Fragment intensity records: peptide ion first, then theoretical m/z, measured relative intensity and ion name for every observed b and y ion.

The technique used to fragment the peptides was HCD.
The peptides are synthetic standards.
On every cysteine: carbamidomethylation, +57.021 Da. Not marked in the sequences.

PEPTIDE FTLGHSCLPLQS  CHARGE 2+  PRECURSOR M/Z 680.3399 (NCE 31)
106.05/2 y1
234.11/43 y2
249.12/8 b2
444.25/43 y4
507.25/14 b9^2
556.28/15 y10^2
556.29/15 b5
563.79/7 b10^2
643.32/14 b6
803.35/30 b7
916.43/100 b8
1013.49/7 b9
1126.57/35 b10

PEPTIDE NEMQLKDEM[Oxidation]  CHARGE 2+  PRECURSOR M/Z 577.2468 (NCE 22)
166.05/23 y1
244.09/77 b2
295.10/3 y2
375.13/27 b3
390.18/2 y6^2
410.12/7 y3
455.70/15 y7^2
494.72/1 b8^2
503.19/15 b4
520.23/5 y8^2
538.22/37 y4
616.28/12 b5
651.30/48 y5
744.37/1 b6
779.36/50 y6
859.40/5 b7
910.40/100 y7
988.44/20 b8
1039.44/2 y8

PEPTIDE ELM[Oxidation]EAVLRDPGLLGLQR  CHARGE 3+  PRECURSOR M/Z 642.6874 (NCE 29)
175.12/11 y1
243.13/7 b2
293.69/6 y5^2
303.18/3 y2
390.17/6 b3
416.26/6 y3
427.27/8 y8^2
473.28/56 y4
562.83/31 y10^2
586.37/42 y5
590.25/3 b5
619.37/83 y11^2
668.91/95 y12^2
670.85/2 b12^2
689.32/1 b6
699.45/6 y6
704.43/81 y13^2
727.39/1 b13^2
756.47/10 y7
768.95/100 y14^2
802.40/2 b7
812.44/1 b15^2
842.46/50 y15^2
853.53/29 y8
968.55/4 y9
1073.53/3 b9
1227.60/2 b11

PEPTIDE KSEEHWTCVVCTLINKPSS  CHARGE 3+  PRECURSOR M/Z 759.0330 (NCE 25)
106.05/8 y1
290.13/59 y3
418.23/17 y4
510.26/18 y9^2
529.72/50 b8^2
532.27/50 y5
579.26/100 b9^2
611.28/14 b5
628.79/87 b10^2
645.36/77 y6
708.81/39 b11^2
815.87/36 b13^2
859.49/34 y8
872.41/16 b14^2
993.48/13 b16^2
1019.52/66 y9
1118.59/16 y10
1157.50/22 b9

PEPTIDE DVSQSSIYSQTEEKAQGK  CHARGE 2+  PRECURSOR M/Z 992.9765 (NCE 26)
147.11/5 y1
204.13/28 y2
215.10/16 b2
302.13/4 b3
332.19/19 y3
403.23/32 y4
430.19/13 b4
517.23/20 b5
531.32/23 y5
604.26/14 b6
660.37/22 y6
717.34/14 b7
734.87/10 y13^2
778.38/27 y14^2
789.41/15 y7
842.41/24 y15^2
880.40/15 b8
885.93/95 y16^2
890.46/28 y8
919.92/5 b17^2
935.46/41 y17^2
967.44/3 b9
1018.52/19 y9
1105.55/63 y10
1268.61/100 y11
1381.70/18 y12
1454.63/4 b13
1468.73/20 y13
1555.76/13 y14

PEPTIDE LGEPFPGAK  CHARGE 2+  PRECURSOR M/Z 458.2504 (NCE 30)
147.11/14 y1
171.11/45 b2
260.15/1 y5^2
275.17/4 y3
300.16/24 b3
308.68/19 y6^2
372.22/73 y4
401.71/1 y8^2
519.29/9 y5
544.28/3 b5
616.35/100 y6
745.39/9 y7
802.41/53 y8

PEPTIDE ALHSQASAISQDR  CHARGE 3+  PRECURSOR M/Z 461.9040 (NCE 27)
175.12/8 y1
185.13/1 b2
253.12/5 y4^2
269.14/1 b5^2
290.15/5 y2
304.66/1 b6^2
309.66/6 y5^2
322.19/4 b3
348.18/4 b7^2
383.70/4 b8^2
409.22/2 b4
418.20/14 y3
440.24/1 b9^2
483.75/1 b10^2
505.24/100 y4
537.28/7 b5
600.29/2 y11^2
608.32/11 b6
618.32/32 y5
689.36/16 y6
695.35/10 b7
766.38/23 b8
776.39/5 y7
847.43/1 y8
879.47/2 b9

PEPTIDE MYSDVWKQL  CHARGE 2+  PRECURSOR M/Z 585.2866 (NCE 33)
132.10/27 y1
260.16/39 y2
295.11/60 b2
382.14/15 b3
388.26/100 y3
497.17/26 b4
574.33/47 y4
673.40/13 y5
782.32/11 b6
788.43/20 y6
875.46/70 y7
1038.53/29 y8

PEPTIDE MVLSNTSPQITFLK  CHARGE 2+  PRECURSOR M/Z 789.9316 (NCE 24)
147.11/8 y1
231.12/100 b2
260.20/9 y2
344.20/35 b3
407.27/12 y3
423.76/1 y7^2
431.23/14 b4
508.31/27 y4
545.28/5 b5
574.82/4 y10^2
618.34/5 y11^2
621.40/5 y5
646.32/10 b6
674.88/27 y12^2
724.41/3 y13^2
733.35/5 b7
749.46/2 y6
846.51/74 y7
933.54/57 y8
958.47/2 b9
1034.59/41 y9
1071.55/5 b10
1148.63/39 y10
1172.60/1 b11
1235.66/76 y11
1319.67/1 b12
1348.75/38 y12
1432.75/1 b13
1447.82/1 y13

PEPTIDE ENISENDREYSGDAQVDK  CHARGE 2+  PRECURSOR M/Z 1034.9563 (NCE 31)
147.11/32 y1
244.09/56 b2
262.14/100 y2
361.21/83 y3
489.27/15 y4
560.30/88 y5
748.83/10 y13^2
819.38/17 y8
854.86/12 b15^2
856.87/15 y15^2
970.44/17 y17^2
982.45/13 y9
1250.53/16 b10
1267.59/13 y11
1509.61/39 b13
1580.65/13 b14

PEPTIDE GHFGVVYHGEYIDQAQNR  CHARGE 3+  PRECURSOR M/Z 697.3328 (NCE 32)
175.12/5 y1
195.09/100 b2
289.16/3 y2
342.16/20 b3
399.18/4 b4
417.22/4 y3
422.72/1 y7^2
449.22/5 b8^2
477.73/5 b9^2
488.26/8 y4
498.25/6 b5
504.25/1 y8^2
542.25/11 b10^2
597.31/8 b6
616.32/29 y5
623.79/5 b11^2
665.81/22 y11^2
680.33/2 b12^2
731.34/24 y6
737.84/1 b13^2
747.34/6 y12^2
760.38/11 b7
796.88/4 y13^2
801.87/1 b14^2
837.39/1 b15^2
844.43/13 y7
846.41/2 y14^2
874.92/10 y15^2
897.44/1 b8
948.46/17 y16^2
954.46/1 b9
1007.49/14 y8
1083.50/1 b10
1136.53/7 y9
1193.55/31 y10
1246.56/1 b11
1330.61/8 y11
1474.68/1 b13
1493.68/4 y12
1592.75/1 y13

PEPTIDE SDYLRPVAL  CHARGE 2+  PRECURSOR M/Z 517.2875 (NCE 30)
132.10/54 y1
203.07/43 b2
203.14/43 y2
302.21/1 y3
318.16/3 b5^2
366.13/25 b3
366.69/11 b6^2
399.26/18 y4
416.22/5 b7^2
451.74/12 b8^2
479.21/3 b4
555.36/65 y5
635.31/39 b5
668.45/87 y6
732.37/2 b6
831.51/100 y7
902.47/65 b8
946.54/11 y8